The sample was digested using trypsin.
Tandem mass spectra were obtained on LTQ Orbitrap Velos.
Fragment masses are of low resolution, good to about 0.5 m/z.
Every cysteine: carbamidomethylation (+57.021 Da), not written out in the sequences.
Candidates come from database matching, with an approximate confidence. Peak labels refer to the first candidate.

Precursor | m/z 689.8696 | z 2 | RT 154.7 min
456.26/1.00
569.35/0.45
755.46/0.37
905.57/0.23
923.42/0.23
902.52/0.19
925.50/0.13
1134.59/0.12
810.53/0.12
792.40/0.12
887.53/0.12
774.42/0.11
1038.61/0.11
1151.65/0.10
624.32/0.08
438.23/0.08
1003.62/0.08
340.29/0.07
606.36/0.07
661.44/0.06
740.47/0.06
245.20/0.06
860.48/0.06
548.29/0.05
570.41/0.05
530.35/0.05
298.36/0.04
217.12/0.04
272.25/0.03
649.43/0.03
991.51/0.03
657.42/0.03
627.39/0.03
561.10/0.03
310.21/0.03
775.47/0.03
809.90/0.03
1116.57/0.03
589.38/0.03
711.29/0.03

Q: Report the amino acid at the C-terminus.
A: R (arginine).

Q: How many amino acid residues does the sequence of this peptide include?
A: A total of 12 residues.

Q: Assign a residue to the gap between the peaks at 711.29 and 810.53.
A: The separation is 99.24, consistent with valine (V) at residue mass 99.07.

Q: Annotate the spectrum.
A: 272.25 (y2), 456.26 (y4), 569.35 (y5), 755.46 (y7), 902.52 (y8), 1003.62 (y9), 1134.59 (y10), 245.20 (b2), 624.32 (b5), 711.29 (b6), 810.53 (b7), 923.42 (b8), 438.23 (y4-18), 1116.57 (y10-18), 606.36 (b5-18), 792.40 (b7-18), 905.57 (b8-18), 217.12 (a2), 570.41 (y5 isotope)

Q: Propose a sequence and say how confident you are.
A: IMMTFSVIPSPR (prob. 99%)

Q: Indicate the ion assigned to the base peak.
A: The peak at m/z 456.26 belongs to y4, i.e. the last 4 residues (PSPR), charge 1+.

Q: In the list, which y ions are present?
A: y2, y4, y5, y7, y8, y9 and y10.